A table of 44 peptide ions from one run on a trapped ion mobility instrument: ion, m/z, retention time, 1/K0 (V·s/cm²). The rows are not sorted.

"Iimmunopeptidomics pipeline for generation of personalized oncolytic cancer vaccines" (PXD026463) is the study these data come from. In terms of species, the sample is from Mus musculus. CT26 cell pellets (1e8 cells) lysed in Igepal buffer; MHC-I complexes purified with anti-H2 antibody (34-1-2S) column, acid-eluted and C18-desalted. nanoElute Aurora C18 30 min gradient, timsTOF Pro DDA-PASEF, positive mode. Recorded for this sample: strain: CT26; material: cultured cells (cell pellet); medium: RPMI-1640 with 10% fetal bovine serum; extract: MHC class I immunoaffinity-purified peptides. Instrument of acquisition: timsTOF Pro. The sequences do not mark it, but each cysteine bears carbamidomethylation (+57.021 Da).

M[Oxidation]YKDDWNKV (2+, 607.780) RT 12.0 min; 1/K0 = 0.929
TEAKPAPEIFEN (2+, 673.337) RT 17.1 min; 1/K0 = 0.957
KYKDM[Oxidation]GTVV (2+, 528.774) RT 3.4 min; 1/K0 = 0.881
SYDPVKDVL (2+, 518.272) RT 20.0 min; 1/K0 = 0.871
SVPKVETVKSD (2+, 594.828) RT 10.3 min; 1/K0 = 0.937
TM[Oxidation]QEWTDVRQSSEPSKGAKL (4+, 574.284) RT 13.3 min; 1/K0 = 0.858
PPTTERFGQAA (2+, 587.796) RT 12.4 min; 1/K0 = 0.907
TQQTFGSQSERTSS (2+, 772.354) RT 9.7 min; 1/K0 = 1.013
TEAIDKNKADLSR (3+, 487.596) RT 9.4 min; 1/K0 = 0.823
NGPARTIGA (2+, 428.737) RT 8.5 min; 1/K0 = 0.775
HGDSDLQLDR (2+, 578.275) RT 10.7 min; 1/K0 = 0.921
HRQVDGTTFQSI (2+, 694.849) RT 13.8 min; 1/K0 = 0.998
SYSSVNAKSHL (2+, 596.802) RT 10.1 min; 1/K0 = 0.972
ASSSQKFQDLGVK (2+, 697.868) RT 13.8 min; 1/K0 = 1.044
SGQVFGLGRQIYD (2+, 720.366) RT 20.9 min; 1/K0 = 1.010
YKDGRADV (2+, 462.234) RT 3.4 min; 1/K0 = 0.815
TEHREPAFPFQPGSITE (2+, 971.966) RT 21.1 min; 1/K0 = 1.160
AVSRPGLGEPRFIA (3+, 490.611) RT 17.1 min; 1/K0 = 0.802
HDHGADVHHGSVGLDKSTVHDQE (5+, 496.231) RT 9.3 min; 1/K0 = 0.855
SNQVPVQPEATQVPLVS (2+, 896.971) RT 23.3 min; 1/K0 = 1.128
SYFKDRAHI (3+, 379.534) RT 10.7 min; 1/K0 = 0.736
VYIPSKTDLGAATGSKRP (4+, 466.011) RT 14.1 min; 1/K0 = 0.863
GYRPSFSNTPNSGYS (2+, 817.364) RT 14.9 min; 1/K0 = 1.080
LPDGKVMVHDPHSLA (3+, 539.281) RT 14.7 min; 1/K0 = 0.873
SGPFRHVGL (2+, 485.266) RT 13.1 min; 1/K0 = 0.844
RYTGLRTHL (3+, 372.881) RT 10.2 min; 1/K0 = 0.765
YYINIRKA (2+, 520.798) RT 12.9 min; 1/K0 = 0.897
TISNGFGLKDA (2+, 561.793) RT 16.8 min; 1/K0 = 0.903
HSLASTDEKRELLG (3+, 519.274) RT 12.3 min; 1/K0 = 0.872
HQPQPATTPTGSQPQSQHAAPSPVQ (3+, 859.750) RT 11.7 min; 1/K0 = 0.969
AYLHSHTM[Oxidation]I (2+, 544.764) RT 10.4 min; 1/K0 = 0.919
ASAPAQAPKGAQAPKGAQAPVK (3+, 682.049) RT 10.2 min; 1/K0 = 0.991
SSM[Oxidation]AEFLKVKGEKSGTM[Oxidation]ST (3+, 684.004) RT 11.4 min; 1/K0 = 0.961
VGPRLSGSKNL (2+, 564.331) RT 11.1 min; 1/K0 = 0.912
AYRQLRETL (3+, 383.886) RT 11.8 min; 1/K0 = 0.718
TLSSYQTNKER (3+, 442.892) RT 0.3 min; 1/K0 = 0.775
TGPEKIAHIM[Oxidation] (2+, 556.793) RT 11.1 min; 1/K0 = 0.932
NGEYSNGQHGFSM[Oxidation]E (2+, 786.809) RT 11.1 min; 1/K0 = 1.028
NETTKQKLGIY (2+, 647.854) RT 11.9 min; 1/K0 = 0.999
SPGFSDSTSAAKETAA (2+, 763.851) RT 12.9 min; 1/K0 = 1.034
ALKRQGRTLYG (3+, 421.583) RT 3.4 min; 1/K0 = 0.743
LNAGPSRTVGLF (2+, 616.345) RT 20.3 min; 1/K0 = 0.935
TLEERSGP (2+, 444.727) RT 8.6 min; 1/K0 = 0.774
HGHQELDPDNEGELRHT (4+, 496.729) RT 10.2 min; 1/K0 = 0.840